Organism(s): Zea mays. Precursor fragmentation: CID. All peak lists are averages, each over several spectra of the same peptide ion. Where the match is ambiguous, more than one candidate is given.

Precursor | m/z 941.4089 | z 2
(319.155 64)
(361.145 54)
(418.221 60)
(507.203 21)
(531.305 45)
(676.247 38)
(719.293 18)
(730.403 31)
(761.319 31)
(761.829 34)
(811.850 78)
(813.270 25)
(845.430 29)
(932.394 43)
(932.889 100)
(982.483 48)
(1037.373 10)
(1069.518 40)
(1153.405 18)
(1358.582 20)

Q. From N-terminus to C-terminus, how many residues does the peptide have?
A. The peptide is 16 residues long.

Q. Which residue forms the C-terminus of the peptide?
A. The residue is lysine (K).

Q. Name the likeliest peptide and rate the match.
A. C(cam)VTYC(cam)ESHDQALVGDK (confident)

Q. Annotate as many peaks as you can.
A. 319.155 (y3+), 361.145 (b3+), 418.221 (y4+), 531.305 (y5+), 676.247 (b11++), 730.403 (y7+), 761.319 (y13++), 761.829 (y13++ isotope), 811.850 (y14++), 813.270 (b6+), 845.430 (y8+), 932.394 (precursor-H2O++), 932.889 (precursor-NH3++), 982.483 (y9+), 1037.373 (b8+), 1069.518 (y10+), 1358.582 (y12+)

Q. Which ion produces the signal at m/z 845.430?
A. m/z 845.430 is y8+: the last 8 residues (DQALVGDK), charge 1+.

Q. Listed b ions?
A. b3, b6, b8 and b11.

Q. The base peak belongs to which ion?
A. m/z 932.889 is precursor-NH3++: the whole peptide after loss of ammonia.